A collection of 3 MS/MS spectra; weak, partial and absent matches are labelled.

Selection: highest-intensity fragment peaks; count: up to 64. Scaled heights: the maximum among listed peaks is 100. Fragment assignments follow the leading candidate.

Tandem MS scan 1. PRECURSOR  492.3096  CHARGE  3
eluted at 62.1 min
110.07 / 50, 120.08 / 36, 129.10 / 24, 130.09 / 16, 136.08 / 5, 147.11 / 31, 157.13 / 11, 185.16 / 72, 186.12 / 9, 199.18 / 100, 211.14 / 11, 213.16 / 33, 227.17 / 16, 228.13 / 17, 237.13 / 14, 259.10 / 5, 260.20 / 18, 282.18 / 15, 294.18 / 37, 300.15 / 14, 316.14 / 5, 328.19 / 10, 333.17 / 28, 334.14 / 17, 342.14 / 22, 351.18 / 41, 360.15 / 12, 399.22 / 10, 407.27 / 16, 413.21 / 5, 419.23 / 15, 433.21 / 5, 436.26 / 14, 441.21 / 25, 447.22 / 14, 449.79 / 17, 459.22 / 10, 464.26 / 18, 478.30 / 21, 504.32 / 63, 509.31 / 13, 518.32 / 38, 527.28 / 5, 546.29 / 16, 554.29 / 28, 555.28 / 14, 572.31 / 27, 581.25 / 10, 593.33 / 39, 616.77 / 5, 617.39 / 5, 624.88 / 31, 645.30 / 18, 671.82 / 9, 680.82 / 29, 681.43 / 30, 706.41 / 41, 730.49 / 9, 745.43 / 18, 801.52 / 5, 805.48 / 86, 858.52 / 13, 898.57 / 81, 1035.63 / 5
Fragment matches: 110.07: imm. H; 120.08: imm. F; 129.10: y1-H2O; 130.09: y1-NH3; 147.11: y1; 199.18: a2; 211.14: int(LP); 227.17: b2; 228.13: int(LN); 237.13: int(VH); 282.18: int(PAL); 294.18: y2; 351.18: int(NVH); 407.27: y3; 449.79: y8 2+; 464.26: int(LNVH); 504.32: y4; 518.32: y9 2+; 617.39: y5; 624.88: y11 2+; 681.43: y12 2+; 730.49: y6; 745.43: b7; 801.52: y7; 858.52: b8; 898.57: y8; 1035.63: y9
ID: LLNVHPALLPLFK, 99%
Modifications: none
Probable second peptide in the scan: VISGNTVVIDAFIK, 3+, precursor 492.62. Ions: 213.16: b2; 260.20: y2; 478.30: y4; 572.31: b6; 593.33: y5; 706.41: y6; 805.48: y7

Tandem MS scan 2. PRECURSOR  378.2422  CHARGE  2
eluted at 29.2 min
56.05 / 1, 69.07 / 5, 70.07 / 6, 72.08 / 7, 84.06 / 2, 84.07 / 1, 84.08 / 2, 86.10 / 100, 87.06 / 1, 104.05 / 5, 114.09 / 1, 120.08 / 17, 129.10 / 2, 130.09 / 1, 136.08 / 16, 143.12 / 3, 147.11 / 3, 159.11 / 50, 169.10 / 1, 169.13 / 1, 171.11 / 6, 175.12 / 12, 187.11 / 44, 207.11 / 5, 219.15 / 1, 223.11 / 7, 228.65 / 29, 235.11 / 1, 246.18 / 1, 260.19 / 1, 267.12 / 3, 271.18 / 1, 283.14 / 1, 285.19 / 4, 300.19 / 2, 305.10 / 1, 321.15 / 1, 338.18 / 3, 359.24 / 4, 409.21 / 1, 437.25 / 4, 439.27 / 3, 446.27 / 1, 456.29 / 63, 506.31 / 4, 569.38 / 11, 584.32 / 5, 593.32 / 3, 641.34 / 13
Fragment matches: 70.07: imm. P; 72.08: imm. V; 86.10: imm. L/I; 159.11: a2; 169.10: b2-H2O; 175.12: y1; 187.11: b2; 228.65: y4 2+; 271.18: y2-NH3; 285.19: y5 2+; 300.19: b3; 359.24: y3; 439.27: y4-NH3; 456.29: y4; 569.38: y5
ID: SVIPAIR, 80%; other, 20%

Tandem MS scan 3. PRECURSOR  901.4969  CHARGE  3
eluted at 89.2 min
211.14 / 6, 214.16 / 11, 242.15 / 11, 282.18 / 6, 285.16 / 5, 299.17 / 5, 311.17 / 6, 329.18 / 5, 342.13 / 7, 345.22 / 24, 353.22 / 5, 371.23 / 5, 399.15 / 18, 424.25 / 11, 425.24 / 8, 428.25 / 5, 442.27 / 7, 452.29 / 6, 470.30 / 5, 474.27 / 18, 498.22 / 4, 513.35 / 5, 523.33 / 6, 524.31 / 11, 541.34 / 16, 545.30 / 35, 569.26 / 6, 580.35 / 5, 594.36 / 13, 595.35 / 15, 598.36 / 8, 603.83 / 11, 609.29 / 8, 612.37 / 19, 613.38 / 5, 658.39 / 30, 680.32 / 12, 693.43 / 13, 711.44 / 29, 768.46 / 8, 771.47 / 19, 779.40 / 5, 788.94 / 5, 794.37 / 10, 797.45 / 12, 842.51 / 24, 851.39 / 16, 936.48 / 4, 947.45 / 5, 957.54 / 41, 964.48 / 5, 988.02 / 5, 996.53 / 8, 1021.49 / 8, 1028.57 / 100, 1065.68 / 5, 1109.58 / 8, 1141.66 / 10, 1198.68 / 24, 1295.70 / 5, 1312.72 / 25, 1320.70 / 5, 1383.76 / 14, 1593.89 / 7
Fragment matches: 211.14: int(PL); 214.16: a2; 242.15: b2; 282.18: int(PLA); 285.16: int(NGI); 299.17: int(LAN); 311.17: b3-H2O; 329.18: b3; 342.13: int(PED); 345.22: y3; 399.15: int(GPED); 424.25: b4-H2O; 425.24: b4-NH3; 442.27: b4; 474.27: y4; 523.33: b5-H2O; 524.31: b5-NH3; 541.34: b5; 545.30: y5; 594.36: b6-H2O; 595.35: b6-NH3; 612.37: b6; 658.39: y6; 693.43: b7-H2O; 711.44: b7; 768.46: b8; 771.47: y7; 788.94: y16-NH3 2+; 797.45: y16 2+; 842.51: y8; 957.54: y9; 988.02: y20-NH3 2+; 996.53: y20 2+; 1028.57: y10; 1109.58: b11; 1141.66: y11; 1198.68: y12; 1295.70: y13-NH3; 1312.72: y13; 1383.76: y14; 1593.89: y16
ID: QISLVAVGPEDPLANGIADALLAEGIR, 99%
Modifications: none

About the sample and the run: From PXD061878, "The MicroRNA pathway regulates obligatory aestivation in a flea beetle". The specimen is from Psylliodes chrysocephalus. Recorded for this sample: material: whole body, adult females (pool of 4). The protein sample was treated with trypsin for digestion. Fragmentation was carried out by HCD, with Q Exactive as the instrument.